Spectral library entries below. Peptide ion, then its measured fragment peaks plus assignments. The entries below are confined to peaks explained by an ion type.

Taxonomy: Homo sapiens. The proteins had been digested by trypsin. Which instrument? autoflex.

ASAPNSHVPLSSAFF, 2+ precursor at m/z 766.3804
313.154 33 y2+
487.753 19 b10++
535.258 23 int(PNSHV)
565.779 69 b12-H2O++
574.781 39 b12++
601.301 48 b13-H2O++
601.803 54 b13-H2O++ 13C
603.315 11 int(PLSSAF)
610.302 37 b13++
651.824 13 y12++
653.331 11 y6-H2O+
665.308 12 b7+
675.331 15 b14-NH3++
683.835 14 b14++
746.353 14 b8-H2O+
764.366 100 b8+
768.380 26 y7+
974.508 54 b10+
1130.551 20 b12-H2O+
1148.571 11 b12+
1201.604 18 b13-H2O+
1219.601 42 b13+
P(correct): 99%

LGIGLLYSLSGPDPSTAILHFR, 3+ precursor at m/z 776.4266
322.188 11 y2+
426.303 15 a5+
454.299 35 b5+
521.292 31 y9++
567.385 14 b6+
572.323 23 y4+
627.336 26 y11++
655.843 30 y12++
685.418 25 y5+
699.359 46 y13++
730.447 21 b7+
755.903 28 y14++
756.410 29 y14++ 13C
756.448 33 y6+
789.488 16 a8+
799.418 53 y15++
799.474 10 b8-H2O+
817.476 19 b8+
880.951 100 y16++
937.490 39 y17++
994.527 19 b20-H2O++
1013.532 9 y19-H2O++
1022.542 30 y19++
1041.591 25 y9+
P(correct): 99%